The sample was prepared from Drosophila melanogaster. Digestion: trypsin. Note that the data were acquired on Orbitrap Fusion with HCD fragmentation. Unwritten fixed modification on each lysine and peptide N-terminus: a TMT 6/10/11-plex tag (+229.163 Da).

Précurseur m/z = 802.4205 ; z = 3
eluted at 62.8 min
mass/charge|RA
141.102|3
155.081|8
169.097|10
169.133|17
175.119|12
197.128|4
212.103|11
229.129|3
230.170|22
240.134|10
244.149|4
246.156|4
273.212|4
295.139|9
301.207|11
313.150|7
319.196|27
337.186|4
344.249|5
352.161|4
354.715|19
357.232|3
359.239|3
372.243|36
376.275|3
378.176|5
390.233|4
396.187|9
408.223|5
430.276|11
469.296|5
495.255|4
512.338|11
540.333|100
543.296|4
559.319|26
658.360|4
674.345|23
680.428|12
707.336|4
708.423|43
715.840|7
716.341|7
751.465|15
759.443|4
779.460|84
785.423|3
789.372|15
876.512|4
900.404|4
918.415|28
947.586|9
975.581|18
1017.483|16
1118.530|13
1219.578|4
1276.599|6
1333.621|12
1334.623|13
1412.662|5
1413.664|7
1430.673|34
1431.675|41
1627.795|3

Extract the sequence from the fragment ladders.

The precursor m/z of 802.4205 at charge 3+ translates to a neutral mass of 2404.240 Da.

y ions: C-terminus first, starting mass water plus a proton (19.018):
y1 175.119: +156.101 = R
y2 246.156: +71.037 = A
y3 359.239: +113.083 = L/I
y4 430.276: +71.037 = A
y5 559.319: +129.043 = E
y6 674.345: +115.026 = D
y7 789.372: +115.027 = D
y8 918.415: +129.043 = E
y9 1017.483: +99.068 = V
y10 1118.530: +101.047 = T
y11 1219.578: +101.048 = T
y12 1276.599: +57.021 = G
y13 1333.621: +57.022 = G
y14 1430.673: +97.052 = P
Subtracting the last y ion from MH+: 974.57 = a gap that this step does not resolve

The b series is read from the N-terminus and starts from a proton (1.007):
b1 301.207: +300.200 = A with the terminal +229.16
b2 372.243: +71.036 = A
b3 469.296: +97.053 = P
b4 540.333: +71.037 = A
b6 708.423: +168.090 = a gap, perhaps A + P
b7 779.460: +71.037 = A
b8 876.512: +97.052 = P
b9 975.581: +99.069 = V

The steps fix AAPA{168.090}APVPGGTTVEDDEALAR, where a mass stands for residues that they leave open. Each L may be isoleucine.

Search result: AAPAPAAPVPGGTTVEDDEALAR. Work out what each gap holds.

Gap 168.090 -> PA (168.090)
The peptide's calculated mass is 2404.244 Da.

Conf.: 99%
Peak annotations:
mz,ion
141.102,int AP-28
155.081,int PG
169.097,int AP
169.133,int PV-28
175.119,y1
197.128,int PV
212.103,int PGG
229.129,y2-17
230.170,tag ion
240.134,int APA
246.156,y2
273.212,a1
301.207,b1
313.150,int PGGT
337.186,int APAP
344.249,a2
359.239,y3
372.243,b2
408.223,int PAPAA
430.276,y4
469.296,b3
512.338,a4
540.333,b4
559.319,y5
674.345,y6
680.428,a6
708.423,b6
715.840,y14^2+
716.341,y14^2+ isotope
751.465,a7
779.460,b7
789.372,y7
876.512,b8
900.404,y8-18
918.415,y8
947.586,a9
975.581,b9
1017.483,y9
1118.530,y10
1219.578,y11
1276.599,y12
1333.621,y13
1334.623,y13 isotope
1412.662,y14-18
1413.664,y14-18 isotope
1430.673,y14
1431.675,y14 isotope